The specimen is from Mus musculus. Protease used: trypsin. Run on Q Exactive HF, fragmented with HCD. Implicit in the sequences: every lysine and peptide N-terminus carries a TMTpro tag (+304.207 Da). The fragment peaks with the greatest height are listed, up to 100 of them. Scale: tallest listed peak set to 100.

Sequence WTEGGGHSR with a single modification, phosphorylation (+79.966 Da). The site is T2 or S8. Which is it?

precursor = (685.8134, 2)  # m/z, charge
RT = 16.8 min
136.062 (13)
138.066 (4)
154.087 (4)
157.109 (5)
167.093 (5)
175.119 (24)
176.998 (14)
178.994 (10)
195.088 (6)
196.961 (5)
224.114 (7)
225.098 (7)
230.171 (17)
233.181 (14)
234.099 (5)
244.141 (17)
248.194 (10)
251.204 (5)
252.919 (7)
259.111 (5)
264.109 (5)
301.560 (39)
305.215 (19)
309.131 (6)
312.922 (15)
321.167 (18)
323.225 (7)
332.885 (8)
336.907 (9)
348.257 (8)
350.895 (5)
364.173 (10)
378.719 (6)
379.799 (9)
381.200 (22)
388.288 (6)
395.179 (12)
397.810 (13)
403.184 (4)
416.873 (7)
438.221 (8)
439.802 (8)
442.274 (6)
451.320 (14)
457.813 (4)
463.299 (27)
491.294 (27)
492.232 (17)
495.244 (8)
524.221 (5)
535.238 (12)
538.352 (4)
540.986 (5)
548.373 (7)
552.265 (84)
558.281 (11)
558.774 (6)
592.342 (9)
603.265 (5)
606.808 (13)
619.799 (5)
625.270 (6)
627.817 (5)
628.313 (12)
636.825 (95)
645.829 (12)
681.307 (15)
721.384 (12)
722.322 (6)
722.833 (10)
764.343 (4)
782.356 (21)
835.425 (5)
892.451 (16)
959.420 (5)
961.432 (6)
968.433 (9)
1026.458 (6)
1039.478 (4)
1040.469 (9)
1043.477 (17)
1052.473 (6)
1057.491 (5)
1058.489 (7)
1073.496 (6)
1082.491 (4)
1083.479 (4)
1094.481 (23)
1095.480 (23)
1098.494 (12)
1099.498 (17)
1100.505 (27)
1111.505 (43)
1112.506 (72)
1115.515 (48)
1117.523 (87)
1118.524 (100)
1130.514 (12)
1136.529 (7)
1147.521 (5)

S8 is the modified position, so the peptide reads WTEGGGHS[Phospho]R. b2 at 592.342, b3 at 721.384 and b6 at 892.451: consistent with S8, not with T2.

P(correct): 99%
Labelled peaks: prec-H3PO4²⁺ 636.825 | y6-H3PO4 552.265 | b1 491.294 | a1 463.299 | y1 175.119 | y3-H3PO4 381.200 | y8-H3PO4 782.356 | tag ion 305.215 | y2-H3PO4 244.141 | b6 892.451 | y7-H3PO4 681.307 | b3 721.384 | b2 592.342 | y5-H3PO4 495.244 | y4-H3PO4 438.221 | int. GGGH 309.131 | y1-H2O 157.109 | b5 835.425